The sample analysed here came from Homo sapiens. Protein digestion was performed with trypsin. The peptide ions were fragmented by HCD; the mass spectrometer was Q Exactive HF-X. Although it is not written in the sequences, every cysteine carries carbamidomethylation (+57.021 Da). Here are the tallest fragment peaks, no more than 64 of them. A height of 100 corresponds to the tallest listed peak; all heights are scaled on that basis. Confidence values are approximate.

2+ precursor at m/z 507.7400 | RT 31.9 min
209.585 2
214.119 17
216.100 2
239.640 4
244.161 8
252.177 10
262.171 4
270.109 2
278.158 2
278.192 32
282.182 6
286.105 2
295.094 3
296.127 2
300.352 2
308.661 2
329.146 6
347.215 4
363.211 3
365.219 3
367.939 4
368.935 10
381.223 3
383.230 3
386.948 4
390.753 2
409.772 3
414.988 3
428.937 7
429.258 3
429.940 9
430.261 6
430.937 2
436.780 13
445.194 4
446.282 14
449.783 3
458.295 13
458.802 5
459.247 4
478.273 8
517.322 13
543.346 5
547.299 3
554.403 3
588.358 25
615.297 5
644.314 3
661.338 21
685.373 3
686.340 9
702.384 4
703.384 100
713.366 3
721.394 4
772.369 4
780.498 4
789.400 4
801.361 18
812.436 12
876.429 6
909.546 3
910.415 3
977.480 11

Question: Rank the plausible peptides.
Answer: NVDAAVS(+79.97)PR(+6.02)
Match probability: 99%
Other contenders: -

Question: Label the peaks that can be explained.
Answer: 214.119 b2, 278.192 y2, 329.146 b3, 347.215 y3-H3PO4, 445.194 y3, 446.282 y4-H3PO4, 517.322 y5-H3PO4, 588.358 y6-H3PO4, 615.297 y5, 686.340 y6, 703.384 y7-H3PO4, 801.361 y7

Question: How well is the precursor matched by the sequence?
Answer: Error in ppm: +1.6 (calculated m/z 507.7392).

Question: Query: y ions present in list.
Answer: y2, y3, y5, y6 and y7.

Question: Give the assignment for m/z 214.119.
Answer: At m/z 214.119: b2, corresponding to the first 2 residues (NV), charge 1+.